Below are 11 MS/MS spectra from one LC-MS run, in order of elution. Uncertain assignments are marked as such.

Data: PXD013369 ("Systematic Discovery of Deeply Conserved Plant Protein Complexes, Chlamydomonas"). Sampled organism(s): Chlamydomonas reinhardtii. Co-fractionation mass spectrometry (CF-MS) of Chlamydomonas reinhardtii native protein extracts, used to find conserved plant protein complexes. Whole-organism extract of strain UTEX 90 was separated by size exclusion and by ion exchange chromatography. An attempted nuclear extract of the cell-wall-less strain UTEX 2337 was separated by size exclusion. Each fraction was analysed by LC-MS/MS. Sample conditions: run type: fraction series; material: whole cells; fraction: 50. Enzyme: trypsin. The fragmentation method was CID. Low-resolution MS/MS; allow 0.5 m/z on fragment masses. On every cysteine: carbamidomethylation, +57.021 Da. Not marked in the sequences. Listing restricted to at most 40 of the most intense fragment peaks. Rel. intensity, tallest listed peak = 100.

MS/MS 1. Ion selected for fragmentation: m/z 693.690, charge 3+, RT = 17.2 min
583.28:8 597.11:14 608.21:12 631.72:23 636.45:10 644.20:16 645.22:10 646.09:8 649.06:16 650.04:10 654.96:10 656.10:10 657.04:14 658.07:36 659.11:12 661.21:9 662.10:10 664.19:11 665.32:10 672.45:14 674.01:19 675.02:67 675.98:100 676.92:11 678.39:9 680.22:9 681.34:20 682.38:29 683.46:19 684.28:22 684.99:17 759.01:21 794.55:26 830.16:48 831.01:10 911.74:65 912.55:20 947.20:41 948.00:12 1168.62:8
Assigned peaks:
mz,ion
583.28,y5
682.38,y6 +V
662.10,y13^2
759.01,y15^2 +GH
794.55,y16^2 +A
830.16,y17^2 +A
911.74,y18^2 +Y
608.21,y18^3
947.20,y19^2 +A
1168.62,b13
Call: NAAYAAGHVAGKGEVVAHAER at M+1
Assignment confidence: 99%
Close rivals: none found

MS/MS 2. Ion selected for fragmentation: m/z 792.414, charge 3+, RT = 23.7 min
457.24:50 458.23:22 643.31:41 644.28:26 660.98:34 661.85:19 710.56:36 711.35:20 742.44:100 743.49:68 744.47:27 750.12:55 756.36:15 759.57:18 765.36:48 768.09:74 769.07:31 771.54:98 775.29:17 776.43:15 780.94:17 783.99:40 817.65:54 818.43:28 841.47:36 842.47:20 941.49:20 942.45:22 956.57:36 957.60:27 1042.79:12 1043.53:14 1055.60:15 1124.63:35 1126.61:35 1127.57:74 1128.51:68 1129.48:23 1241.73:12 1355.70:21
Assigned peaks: no ion series assigned
Call: unknown

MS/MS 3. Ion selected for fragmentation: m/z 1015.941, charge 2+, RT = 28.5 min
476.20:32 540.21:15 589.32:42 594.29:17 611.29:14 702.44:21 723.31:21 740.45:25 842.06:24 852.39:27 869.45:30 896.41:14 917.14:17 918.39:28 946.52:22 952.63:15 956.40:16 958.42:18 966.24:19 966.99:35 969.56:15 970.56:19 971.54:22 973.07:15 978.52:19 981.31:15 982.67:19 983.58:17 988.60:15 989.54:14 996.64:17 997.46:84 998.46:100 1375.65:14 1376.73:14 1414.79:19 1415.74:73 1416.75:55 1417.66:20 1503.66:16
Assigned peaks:
mz,ion
946.52,y10
1375.65,y15
1503.66,y17 +GA
970.56,b12
978.52,b22^2
589.32,y6-H2O
1376.73,y15 isotope
Call: VDGGQAGAGGEAN(deam)GGKPDGMEVG
Assignment confidence: 75%
Close rivals: none found

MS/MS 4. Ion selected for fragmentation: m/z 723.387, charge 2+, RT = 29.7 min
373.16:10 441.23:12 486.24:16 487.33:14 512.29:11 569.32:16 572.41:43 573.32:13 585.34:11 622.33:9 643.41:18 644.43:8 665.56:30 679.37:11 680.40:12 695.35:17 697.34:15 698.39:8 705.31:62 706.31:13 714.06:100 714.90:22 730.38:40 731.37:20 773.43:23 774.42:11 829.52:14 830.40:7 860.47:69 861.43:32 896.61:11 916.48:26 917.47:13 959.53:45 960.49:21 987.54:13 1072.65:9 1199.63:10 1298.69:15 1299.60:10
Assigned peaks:
mz,ion
487.33,y4
773.43,y8
860.47,y9 +S
959.53,y10 +V
1072.65,y11 +L
572.41,y12^2 +A
665.56,y14^2 +GE
373.16,b4
486.24,b5 +L
1199.63,b13
1298.69,b14 +V
585.34,b6 or y5-NH3
714.06,prec-H2O^2
774.42,y8 isotope
861.43,y9 isotope
960.49,y10 isotope
1299.60,b14 isotope
Call: DGEALVSGGGDKLVK at M+1
Assignment confidence: 99%
Close rivals: none found

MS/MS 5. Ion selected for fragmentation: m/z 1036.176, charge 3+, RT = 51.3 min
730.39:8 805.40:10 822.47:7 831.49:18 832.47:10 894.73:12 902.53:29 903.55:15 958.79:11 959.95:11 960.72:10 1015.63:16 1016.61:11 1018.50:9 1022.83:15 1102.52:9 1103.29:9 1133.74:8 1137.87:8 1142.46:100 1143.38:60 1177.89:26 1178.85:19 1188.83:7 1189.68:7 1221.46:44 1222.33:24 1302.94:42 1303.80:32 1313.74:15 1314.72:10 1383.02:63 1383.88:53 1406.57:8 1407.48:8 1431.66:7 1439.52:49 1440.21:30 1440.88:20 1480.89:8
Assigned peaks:
mz,ion
730.39,y5
831.49,y6 +T
902.53,y7 +A
1015.63,y8 +I
1431.66,y12
894.73,y16^2
958.79,y17^2 +K
1022.83,y19^2 +GA
1142.46,y22^2 +PAA
1177.89,y23^2 +A
1221.46,y24^2 +S
1302.94,y25^2 +Y
1383.02,y26^2 +C
1439.52,y27^2 +L
822.47,b7
1102.52,b22^2
1137.87,b23^2 +A
1406.57,b27^2
1313.74,y11-NH3
805.40,b7-NH3
832.47,y6 isotope
903.55,y7 isotope
1016.61,y8 isotope
1314.72,y11-NH3 isotope
Call: NILCYSAPAAGAKPSTATDEAIATCLYFK at M+2
Assignment confidence: 98%
Close rivals: none found

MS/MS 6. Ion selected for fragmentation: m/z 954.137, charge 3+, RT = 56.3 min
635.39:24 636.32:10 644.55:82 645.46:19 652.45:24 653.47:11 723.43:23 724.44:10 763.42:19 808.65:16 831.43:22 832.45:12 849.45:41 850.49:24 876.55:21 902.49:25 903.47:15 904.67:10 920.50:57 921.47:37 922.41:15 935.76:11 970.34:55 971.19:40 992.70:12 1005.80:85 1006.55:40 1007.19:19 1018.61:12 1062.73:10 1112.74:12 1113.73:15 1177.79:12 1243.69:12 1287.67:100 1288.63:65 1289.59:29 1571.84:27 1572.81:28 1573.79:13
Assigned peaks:
mz,ion
635.39,y5
763.42,y6 +Q
876.55,y7 +L
1018.61,y9 +AA
1287.67,y12 +PGD
644.55,y12^2
808.65,y15^2 +EAQ
970.34,y18^2 +PLL
1005.80,y19^2 +A
849.45,b8
920.50,b9 +A
1243.69,b12 +PLL
1571.84,b15 +EAQ
831.43,b8-H2O
902.49,b9-H2O
1112.74,y21^2 or b22^2
636.32,y5 isotope
832.45,b8-H2O isotope
850.49,b8 isotope
903.47,b9-H2O isotope
921.47,b9 isotope
1288.63,y12 isotope
1572.81,b15 isotope
Call: YAEAAETLAPLLEAQPGDAALQEEMAR at M+2
Assignment confidence: 85%
Close rivals: YAEAAETLAPLLEAQ(deam)PGDAALQEEMAR at M+1, probability 5%

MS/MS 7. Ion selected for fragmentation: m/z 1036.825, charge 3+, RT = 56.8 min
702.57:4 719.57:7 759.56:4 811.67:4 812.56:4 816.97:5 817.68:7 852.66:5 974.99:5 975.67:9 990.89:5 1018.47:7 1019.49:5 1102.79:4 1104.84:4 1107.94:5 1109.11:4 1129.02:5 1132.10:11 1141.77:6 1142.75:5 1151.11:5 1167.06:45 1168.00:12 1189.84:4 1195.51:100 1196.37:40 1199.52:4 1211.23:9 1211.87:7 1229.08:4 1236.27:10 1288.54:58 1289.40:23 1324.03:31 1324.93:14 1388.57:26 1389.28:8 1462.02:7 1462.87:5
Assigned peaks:
mz,ion
1141.77,y11
852.66,y17^2
1018.47,y20^2 +FAL
1167.06,y23^2 +PEA
1195.51,y24^2 +G
1288.54,y25^2 +W
1324.03,y26^2 +A
1388.57,y27^2 +E
1462.02,y28^2 +F
719.57,b6
702.57,b6-NH3
1142.75,y11 isotope
Call: NAFEAWGPEAFALAPEHGAPGAVFFSSSSR at M+1
Assignment confidence: 80%
Close rivals: none found

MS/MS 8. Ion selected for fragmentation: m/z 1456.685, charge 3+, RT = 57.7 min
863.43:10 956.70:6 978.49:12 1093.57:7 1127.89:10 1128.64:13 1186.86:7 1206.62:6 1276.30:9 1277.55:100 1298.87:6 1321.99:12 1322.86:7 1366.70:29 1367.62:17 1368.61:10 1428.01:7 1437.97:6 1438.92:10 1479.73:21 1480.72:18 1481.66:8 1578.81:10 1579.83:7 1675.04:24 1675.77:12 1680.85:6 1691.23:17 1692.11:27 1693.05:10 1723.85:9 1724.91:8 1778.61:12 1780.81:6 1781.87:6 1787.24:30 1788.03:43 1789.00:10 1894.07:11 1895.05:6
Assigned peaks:
mz,ion
863.43,y6
978.49,y7 +D
1093.57,y8 +D
1206.62,y9 +L
1366.70,y10 +C
1479.73,y11 +I
1578.81,y12 +V
1780.81,y14 +TT
956.70,y15^2 +M
1428.01,y24^2
1675.04,y30^2
1787.24,y32^2 +PK
1723.85,b18
1778.61,y32-H2O^2
1321.99,y22^2 or b37^3
1367.62,y10 isotope
1480.72,y11 isotope
1579.83,y12 isotope
1724.91,b18 isotope
1781.87,y14 isotope
Call: MTSIFGGVPKPPAGGNPDSN(deam)TLISDMTTVICLDDYHCLDR at M+2
Assignment confidence: 60%
Close rivals: MTSIFGGVPKPPAGGNPDSNTLISDMTTVICLDDYHCLDR at M+3, probability 20%; MTSIFGGVPKPPAGGN(deam)PDSNTLISDMTTVICLDDYHCLDR at M+2, probability 10%

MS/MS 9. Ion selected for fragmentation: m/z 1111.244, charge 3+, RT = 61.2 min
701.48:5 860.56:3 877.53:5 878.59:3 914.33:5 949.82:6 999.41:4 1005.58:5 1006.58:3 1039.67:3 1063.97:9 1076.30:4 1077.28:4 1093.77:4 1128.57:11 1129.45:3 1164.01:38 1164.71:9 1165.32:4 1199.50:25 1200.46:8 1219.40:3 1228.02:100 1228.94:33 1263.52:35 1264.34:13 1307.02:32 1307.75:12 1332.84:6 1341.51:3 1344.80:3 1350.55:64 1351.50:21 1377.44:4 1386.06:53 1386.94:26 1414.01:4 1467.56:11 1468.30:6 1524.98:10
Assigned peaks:
mz,ion
999.41,y22^2
1063.97,y23^2 +E
1128.57,y24^2 +E
1164.01,y25^2 +A
1199.50,y26^2 +A
1228.02,y27^2 +G
1263.52,y28^2 +A
1350.55,y30^2 +SS
1386.06,y31^2 +A
1467.56,y32^2 +Y
1524.98,y33^2 +N
877.53,b9
1005.58,b11 +GA
701.48,b7-H2O
860.56,b9-NH3
1307.02,y29^2 or b29-H2O^2
878.59,b9 isotope
1006.58,b11 isotope
Call: VAINYASSAGAAEEVAAAVVAAGGEAMVVGAN(deam)VGKR
Assignment confidence: 55%
Close rivals: VAINYASSAGAAEEVAAAVVAAGGEAMVVGANVGKR at M+1, probability 35%

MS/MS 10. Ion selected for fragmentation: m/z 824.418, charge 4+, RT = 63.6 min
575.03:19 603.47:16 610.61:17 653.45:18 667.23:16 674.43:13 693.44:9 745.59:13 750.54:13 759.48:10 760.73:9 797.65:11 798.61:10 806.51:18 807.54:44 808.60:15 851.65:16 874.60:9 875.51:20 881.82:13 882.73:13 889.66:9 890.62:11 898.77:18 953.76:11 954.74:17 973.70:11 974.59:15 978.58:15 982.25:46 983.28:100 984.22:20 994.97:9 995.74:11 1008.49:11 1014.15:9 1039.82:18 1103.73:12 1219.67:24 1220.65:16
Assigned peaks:
mz,ion
603.47,y7
674.43,y8 +A
745.59,y9 +A
797.65,y19^2
889.66,y21^2 +LA
953.76,y22^2 +Q
982.25,y23^2 +G
653.45,b8
750.54,b9 +P
978.58,b11 +LD
1219.67,b14 +LGA
851.65,b19^2
Call: AGGAGPELPLDLGALGQLAAAAAAAEAAEAAGAAEAGK with a sodium ion in place of a proton (+21.982 Da) (unlocalised)
Assignment confidence: 40%
Close rivals: none found

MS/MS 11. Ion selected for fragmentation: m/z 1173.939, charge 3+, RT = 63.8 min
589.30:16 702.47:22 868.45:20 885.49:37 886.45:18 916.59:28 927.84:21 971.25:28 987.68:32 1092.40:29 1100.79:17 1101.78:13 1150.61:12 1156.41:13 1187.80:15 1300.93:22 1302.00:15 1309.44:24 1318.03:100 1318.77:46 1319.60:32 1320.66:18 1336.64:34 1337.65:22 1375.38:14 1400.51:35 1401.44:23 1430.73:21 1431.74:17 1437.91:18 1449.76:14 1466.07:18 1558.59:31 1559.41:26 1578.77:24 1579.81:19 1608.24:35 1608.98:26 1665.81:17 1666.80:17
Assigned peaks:
mz,ion
589.30,y6
702.47,y7 +L
916.59,y9 +TL
987.68,y10 +A
1100.79,y11 +L
1187.80,y12 +S
1300.93,y13 +L
927.84,y18^2
971.25,y19^2 +S
1092.40,y21^2 +LE
1318.03,y25^2
885.49,b8
1150.61,b11 +PPA
1336.64,b12 +W
1449.76,b13 +L
1578.77,b14 +E
1665.81,b15 +S
1466.07,b27^2
1558.59,b29^2 +NA
1608.24,b30^2 +V
868.45,b8-NH3
1400.51,b26-H2O^2
886.45,b8 isotope
1101.78,y11 isotope
1302.00,y13 isotope
1337.65,b12 isotope
1579.81,b14 isotope
1666.80,b15 isotope
Call: LAMGPDWNPPAWLESPINNDLSLATLLNAVSAK at M+1
Assignment confidence: 80%
Close rivals: none found